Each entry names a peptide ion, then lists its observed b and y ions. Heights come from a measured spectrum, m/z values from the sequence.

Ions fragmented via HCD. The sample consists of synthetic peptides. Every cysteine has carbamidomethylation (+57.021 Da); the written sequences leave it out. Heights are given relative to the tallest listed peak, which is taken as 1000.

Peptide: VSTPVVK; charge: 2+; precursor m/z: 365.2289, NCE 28
147.113 (I=78) [y1]
187.108 (I=168) [b2]
221.655 (I=99) [y4^2]
246.181 (I=216) [y2]
272.179 (I=28) [y5^2]
288.155 (I=2) [b3]
345.250 (I=57) [y3]
385.208 (I=85) [b4]
442.302 (I=619) [y4]
484.277 (I=48) [b5]
543.350 (I=409) [y5]
630.382 (I=1000) [y6]

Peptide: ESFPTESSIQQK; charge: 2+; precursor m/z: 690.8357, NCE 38
147.113 (I=293) [y1]
217.082 (I=574) [b2]
275.171 (I=444) [y2]
364.150 (I=19) [b3]
403.230 (I=568) [y3]
509.264 (I=370) [y9^2]
516.314 (I=344) [y4]
603.346 (I=416) [y5]
690.378 (I=879) [y6]
819.421 (I=686) [y7]
920.468 (I=1000) [y8]
1017.521 (I=844) [y9]
1164.589 (I=19) [y10]

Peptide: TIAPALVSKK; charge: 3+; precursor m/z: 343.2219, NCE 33
147.113 (I=459) [y1]
215.139 (I=441) [b2]
275.208 (I=314) [y2]
286.176 (I=165) [b3]
362.240 (I=815) [y3]
371.745 (I=771) [y7^2]
383.229 (I=130) [b4]
407.263 (I=70) [y8^2]
454.266 (I=61) [b5]
461.308 (I=640) [y4]
574.392 (I=615) [y5]
645.429 (I=1000) [y6]
742.482 (I=227) [y7]

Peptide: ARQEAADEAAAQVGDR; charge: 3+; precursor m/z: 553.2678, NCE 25
175.119 (I=100) [y1]
223.622 (I=8) [y4^2]
228.146 (I=11) [b2]
243.127 (I=5) [b4^2]
278.646 (I=121) [b5^2]
287.651 (I=114) [y5^2]
290.146 (I=58) [y2]
314.164 (I=52) [b6^2]
323.169 (I=131) [y6^2]
347.167 (I=713) [y3]
356.204 (I=13) [b3]
358.688 (I=105) [y7^2]
371.678 (I=153) [b7^2]
394.206 (I=65) [y8^2]
436.199 (I=710) [b8^2]
446.236 (I=698) [y4]
458.728 (I=18) [y9^2]
471.717 (I=968) [b9^2]
485.247 (I=87) [b4]
507.236 (I=651) [b10^2]
542.755 (I=204) [b11^2]
551.760 (I=18) [y11^2]
556.284 (I=227) [b5]
574.294 (I=792) [y5]
606.784 (I=124) [b12^2]
627.321 (I=274) [b6]
645.331 (I=1000) [y6]
656.318 (I=74) [b13^2]
716.369 (I=738) [y7]
742.342 (I=285) [b15^2]
742.348 (I=285) [b7]
787.406 (I=214) [y8]
871.390 (I=449) [b8]
916.448 (I=46) [y9]
942.428 (I=377) [b9]
1013.465 (I=203) [b10]
1031.475 (I=23) [y10]
1084.502 (I=95) [b11]
1212.560 (I=31) [b12]

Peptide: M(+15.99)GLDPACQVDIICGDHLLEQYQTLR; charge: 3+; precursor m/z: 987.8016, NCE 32
175.119 (I=207) [y1]
205.064 (I=740) [b2]
288.203 (I=58) [y2]
318.148 (I=930) [b3]
389.251 (I=137) [y3]
433.175 (I=858) [b4]
517.309 (I=146) [y4]
530.228 (I=27) [b5]
601.265 (I=79) [b6]
650.854 (I=154) [y10^2]
680.373 (I=178) [y5]
736.878 (I=36) [y12^2]
761.296 (I=60) [b7]
808.431 (I=315) [y6]
816.894 (I=273) [y13^2]
873.436 (I=249) [y14^2]
929.978 (I=269) [y15^2]
937.474 (I=410) [y7]
987.491 (I=681) [y16^2]
1037.025 (I=354) [y17^2]
1050.558 (I=485) [y8]
1101.055 (I=226) [y18^2]
1163.642 (I=284) [y9]
1181.070 (I=344) [y19^2]
1216.589 (I=225) [y20^2]
1265.115 (I=1000) [y21^2]
1300.701 (I=301) [y10]
1322.628 (I=204) [y22^2]
1415.728 (I=64) [y11]
1472.749 (I=200) [y12]
1632.780 (I=356) [y13]
1745.864 (I=214) [y14]
1858.948 (I=99) [y15]
1973.975 (I=97) [y16]

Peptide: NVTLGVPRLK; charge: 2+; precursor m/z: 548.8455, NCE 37
147.113 (I=15) [y1]
214.119 (I=373) [b2]
260.197 (I=14) [y2]
306.713 (I=2) [y5^2]
315.166 (I=139) [b3]
335.224 (I=8) [y6^2]
391.766 (I=28) [y7^2]
416.298 (I=12) [y3]
428.250 (I=9) [b4]
442.290 (I=27) [y8^2]
485.272 (I=18) [b5]
513.351 (I=404) [y4]
584.340 (I=3) [b6]
612.419 (I=86) [y5]
669.441 (I=892) [y6]
782.525 (I=448) [y7]
837.494 (I=3) [b8]
883.572 (I=1000) [y8]
982.641 (I=4) [y9]

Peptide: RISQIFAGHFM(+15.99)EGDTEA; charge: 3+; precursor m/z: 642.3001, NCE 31
219.098 (I=70) [y2]
270.192 (I=15) [b2]
299.687 (I=12) [b5^2]
320.145 (I=45) [y3]
357.224 (I=14) [b3]
373.221 (I=38) [b6^2]
408.740 (I=27) [b7^2]
485.283 (I=322) [b4]
505.780 (I=219) [b9^2]
579.314 (I=226) [b10^2]
598.367 (I=444) [b5]
652.832 (I=449) [b11^2]
717.353 (I=347) [b12^2]
745.436 (I=167) [b6]
745.864 (I=274) [b13^2]
803.378 (I=1000) [b14^2]
816.473 (I=144) [b7]
853.901 (I=282) [b15^2]
873.494 (I=155) [b8]
918.423 (I=128) [b16^2]
1010.553 (I=176) [b9]
1157.621 (I=87) [b10]

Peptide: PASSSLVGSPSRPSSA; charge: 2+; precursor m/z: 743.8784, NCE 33
169.097 (I=300) [b2]
177.087 (I=5) [y2]
256.129 (I=256) [b3]
264.119 (I=5) [y3]
343.161 (I=98) [b4]
361.172 (I=75) [y4]
430.193 (I=105) [b5]
517.273 (I=23) [y5]
543.277 (I=133) [b6]
563.796 (I=16) [b12^2]
604.305 (I=12) [y6]
612.323 (I=5) [b13^2]
642.346 (I=91) [b7]
659.833 (I=6) [y14^2]
699.355 (I=21) [b15^2]
699.367 (I=21) [b8]
701.358 (I=309) [y7]
786.399 (I=21) [b9]
788.390 (I=146) [y8]
845.411 (I=1000) [y9]
944.480 (I=612) [y10]
1057.564 (I=240) [y11]
1126.585 (I=35) [b12]
1144.596 (I=170) [y12]
1231.628 (I=109) [y13]
1318.660 (I=221) [y14]
1389.697 (I=74) [y15]

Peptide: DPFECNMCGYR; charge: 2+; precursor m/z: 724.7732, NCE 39
175.119 (I=1000) [y1]
213.087 (I=801) [b2]
360.155 (I=273) [b3]
395.204 (I=377) [y3]
489.198 (I=84) [b4]
555.234 (I=409) [y4]
686.275 (I=368) [y5]
800.318 (I=494) [y6]
960.348 (I=827) [y7]
1089.391 (I=972) [y8]
1236.459 (I=681) [y9]

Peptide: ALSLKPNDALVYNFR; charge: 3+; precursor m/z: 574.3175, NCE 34
175.119 (I=84) [y1]
185.128 (I=218) [b2]
272.160 (I=59) [b3]
300.150 (I=24) [y4^2]
322.187 (I=56) [y2]
349.685 (I=18) [y5^2]
385.245 (I=21) [b4]
420.235 (I=40) [b8^2]
436.230 (I=215) [y3]
455.753 (I=12) [b9^2]
513.340 (I=22) [b5]
599.294 (I=1000) [y4]
604.807 (I=54) [y10^2]
668.854 (I=137) [y11^2]
698.362 (I=757) [y5]
700.383 (I=18) [b13^2]
724.435 (I=11) [b7]
725.396 (I=10) [y12^2]
768.912 (I=86) [y13^2]
773.917 (I=4) [b14^2]
811.446 (I=276) [y6]
825.454 (I=6) [y14^2]
839.462 (I=205) [b8]
882.483 (I=87) [y7]
910.499 (I=217) [b9]
997.510 (I=25) [y8]
1023.583 (I=92) [b10]
1111.553 (I=27) [y9]
1122.652 (I=10) [b11]
1208.606 (I=376) [y10]
1336.701 (I=6) [y11]

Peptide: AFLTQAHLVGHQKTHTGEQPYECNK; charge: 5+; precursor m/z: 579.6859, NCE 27
147.113 (I=68) [y1]
219.113 (I=631) [b2]
261.156 (I=106) [y2]
332.197 (I=70) [b3]
405.676 (I=794) [y6^2]
421.186 (I=131) [y3]
433.245 (I=22) [b4]
469.705 (I=28) [y7^2]
550.229 (I=301) [y4]
613.261 (I=36) [y10^2]
619.616 (I=46) [y15^3]
695.692 (I=279) [b19^3]
709.341 (I=103) [y18^3]
713.292 (I=229) [y5]
732.315 (I=46) [y12^2]
755.027 (I=148) [y19^3]
778.706 (I=201) [y20^3]
796.362 (I=71) [y13^2]
810.345 (I=1000) [y6]
821.393 (I=241) [y21^3]
855.075 (I=227) [y22^3]
1006.966 (I=50) [y17^2]

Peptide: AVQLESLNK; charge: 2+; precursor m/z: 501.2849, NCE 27
147.113 (I=952) [y1]
171.113 (I=842) [b2]
261.156 (I=194) [y2]
299.171 (I=601) [b3]
416.232 (I=560) [y7^2]
590.314 (I=503) [y5]
703.398 (I=887) [y6]
831.457 (I=1000) [y7]

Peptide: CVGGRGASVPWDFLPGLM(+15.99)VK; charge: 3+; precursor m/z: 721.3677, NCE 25
147.113 (I=95) [y1]
260.106 (I=51) [b2]
330.691 (I=78) [y6^2]
373.174 (I=28) [b8^2]
387.233 (I=31) [y7^2]
393.217 (I=36) [y3]
422.708 (I=43) [b9^2]
471.235 (I=71) [b10^2]
563.322 (I=34) [y5]
621.788 (I=272) [b12^2]
659.847 (I=431) [y11^2]
660.375 (I=1000) [y6]
695.322 (I=268) [b13^2]
709.381 (I=136) [y12^2]
745.341 (I=51) [b8]
751.864 (I=71) [b14^2]
773.459 (I=124) [y7]
844.409 (I=665) [b9]
920.527 (I=103) [y8]
951.998 (I=109) [y18^2]
1035.554 (I=134) [y9]
1221.634 (I=41) [y10]
1242.568 (I=40) [b12]
1318.686 (I=55) [y11]
1389.637 (I=30) [b13]